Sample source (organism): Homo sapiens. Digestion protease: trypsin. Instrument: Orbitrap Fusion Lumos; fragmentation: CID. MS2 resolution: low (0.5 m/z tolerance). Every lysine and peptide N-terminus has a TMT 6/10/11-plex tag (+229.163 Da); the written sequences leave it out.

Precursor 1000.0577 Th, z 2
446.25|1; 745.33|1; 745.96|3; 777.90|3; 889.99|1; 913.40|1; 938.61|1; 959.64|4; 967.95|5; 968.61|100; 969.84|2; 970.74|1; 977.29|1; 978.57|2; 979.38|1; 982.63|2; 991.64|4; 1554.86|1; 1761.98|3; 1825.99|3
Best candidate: TDKVFEVM[Oxidation]LATDR (confidence 60%)
Observed mass: 1998.101 Da
Fragment matches:
b2	446.25
y11++	777.90